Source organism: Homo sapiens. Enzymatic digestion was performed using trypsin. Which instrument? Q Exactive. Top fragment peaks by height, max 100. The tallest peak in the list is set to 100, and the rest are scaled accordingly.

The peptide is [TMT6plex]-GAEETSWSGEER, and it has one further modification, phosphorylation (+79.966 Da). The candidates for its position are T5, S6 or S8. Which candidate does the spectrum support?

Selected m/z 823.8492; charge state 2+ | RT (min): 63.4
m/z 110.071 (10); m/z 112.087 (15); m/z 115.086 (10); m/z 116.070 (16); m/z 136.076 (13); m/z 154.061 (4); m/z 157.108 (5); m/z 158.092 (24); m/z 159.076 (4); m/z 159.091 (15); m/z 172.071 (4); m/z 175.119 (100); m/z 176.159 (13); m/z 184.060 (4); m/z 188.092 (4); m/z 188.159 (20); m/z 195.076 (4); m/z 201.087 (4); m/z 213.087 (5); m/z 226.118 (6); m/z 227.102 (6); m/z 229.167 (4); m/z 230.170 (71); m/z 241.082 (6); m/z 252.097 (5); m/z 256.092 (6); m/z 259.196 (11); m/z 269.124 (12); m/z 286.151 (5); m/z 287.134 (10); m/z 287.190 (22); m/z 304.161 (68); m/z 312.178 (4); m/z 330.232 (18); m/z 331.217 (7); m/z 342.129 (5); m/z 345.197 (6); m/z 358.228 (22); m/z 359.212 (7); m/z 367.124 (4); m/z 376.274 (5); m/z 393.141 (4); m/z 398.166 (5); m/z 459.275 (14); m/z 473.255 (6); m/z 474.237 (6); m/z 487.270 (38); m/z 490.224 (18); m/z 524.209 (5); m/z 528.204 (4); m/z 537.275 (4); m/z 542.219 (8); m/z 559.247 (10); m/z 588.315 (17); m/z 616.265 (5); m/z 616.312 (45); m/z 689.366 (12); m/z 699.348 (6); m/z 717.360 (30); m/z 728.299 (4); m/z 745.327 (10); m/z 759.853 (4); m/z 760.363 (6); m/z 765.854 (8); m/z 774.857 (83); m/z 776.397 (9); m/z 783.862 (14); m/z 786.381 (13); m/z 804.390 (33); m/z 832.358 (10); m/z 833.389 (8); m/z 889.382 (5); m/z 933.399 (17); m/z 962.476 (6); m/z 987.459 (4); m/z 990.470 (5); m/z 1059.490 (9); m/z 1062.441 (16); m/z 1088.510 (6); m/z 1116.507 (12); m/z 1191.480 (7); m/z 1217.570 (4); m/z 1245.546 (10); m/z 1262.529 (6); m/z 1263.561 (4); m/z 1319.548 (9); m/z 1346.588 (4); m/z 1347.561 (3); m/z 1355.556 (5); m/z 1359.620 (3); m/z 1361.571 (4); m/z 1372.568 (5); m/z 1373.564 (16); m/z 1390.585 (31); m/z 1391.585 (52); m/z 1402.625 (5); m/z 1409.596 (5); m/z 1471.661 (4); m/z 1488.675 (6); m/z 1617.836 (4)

With the modification on S8 there is a fit to b6 at 804.390 and b7 at 990.470; with it on S6 there is not. The fragment evidence, b5 at 717.360, b6 at 804.390 and b7 at 990.470, agrees with S8 but not with T5. The site turns out to be S8: [TMT6plex]-GAEETSWS[Phospho]GEER.

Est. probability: 0.99
Ions assigned: 112.087 imm. R-NH3 | 157.108 y1-H2O | 158.092 y1-NH3 | 159.091 imm. W | 175.119 y1 | 201.087 int. AE | 230.170 tag ion | 259.196 a1 | 286.151 y2-H2O | 287.134 y2-NH3 | 287.190 b1 | 304.161 y2 | 330.232 a2 | 358.228 b2 | 459.275 a3 | 487.270 b3 | 490.224 y4 | 559.247 y5-H3PO4 | 588.315 a4 | 616.312 b4 | 689.366 a5 | 699.348 b5-H2O | 717.360 b5 | 745.327 y6-H3PO4 | 774.857 precursor-H3PO4^2 | 776.397 a6 | 786.381 b6-H2O | 804.390 b6 | 832.358 y7-H3PO4 | 933.399 y8-H3PO4 | 962.476 a7 | 990.470 b7 | 1059.490 b8-H3PO4 | 1062.441 y9-H3PO4 | 1116.507 b9-H3PO4 | 1191.480 y10-H3PO4 | 1245.546 b10-H3PO4 | 1262.529 y11-H3PO4